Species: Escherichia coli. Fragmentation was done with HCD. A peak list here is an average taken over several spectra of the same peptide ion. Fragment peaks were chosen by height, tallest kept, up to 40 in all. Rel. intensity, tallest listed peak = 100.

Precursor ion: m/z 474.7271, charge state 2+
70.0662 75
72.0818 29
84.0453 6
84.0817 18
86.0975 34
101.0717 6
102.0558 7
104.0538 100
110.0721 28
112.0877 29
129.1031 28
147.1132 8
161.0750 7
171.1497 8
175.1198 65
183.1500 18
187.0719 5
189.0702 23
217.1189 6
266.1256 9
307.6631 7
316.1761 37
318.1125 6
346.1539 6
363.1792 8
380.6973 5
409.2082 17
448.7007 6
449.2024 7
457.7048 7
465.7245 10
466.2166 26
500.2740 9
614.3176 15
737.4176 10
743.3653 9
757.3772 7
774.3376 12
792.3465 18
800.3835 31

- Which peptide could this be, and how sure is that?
  MGENWRR 99%

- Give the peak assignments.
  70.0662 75 ?
72.0818 29 ?
84.0453 6 E-H2O immonium
84.0817 18 ?
86.0975 34 ?
101.0717 6 ?
102.0558 7 E immonium
104.0538 100 M immonium
110.0721 28 ?
112.0877 29 R-NH3 immonium
129.1031 28 ?
147.1132 8 ?
161.0750 7 a2
171.1497 8 ?
175.1198 65 y1
183.1500 18 ?
187.0719 5 internal GE
189.0702 23 b2
217.1189 6 ?
266.1256 9 ?
307.6631 7 y4-NH3++
316.1761 37 y4++
318.1125 6 b3
346.1539 6 ?
363.1792 8 ?
380.6973 5 y5++
409.2082 17 y6++
448.7007 6 ?
449.2024 7 ?
457.7048 7 ?
465.7245 10 p-H2O++
466.2166 26 p-NH3++
500.2740 9 y3-NH3
614.3176 15 y4-NH3
737.4176 10 ?
743.3653 9 y5-NH3
757.3772 7 ?
774.3376 12 b6
792.3465 18 ?
800.3835 31 y6-NH3

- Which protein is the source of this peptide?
  tRNA-modifying protein YgfZ (ygfZ, P0ADE8), residues 269 to 275.

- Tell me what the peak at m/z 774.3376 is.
  m/z 774.3376 is b6: the first 6 residues (MGENWR), charge 1+.

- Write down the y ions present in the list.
  y1, y4, y5 and y6.

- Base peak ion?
  The signal at m/z 104.0538 corresponds to M immonium, namely the immonium ion of methionine.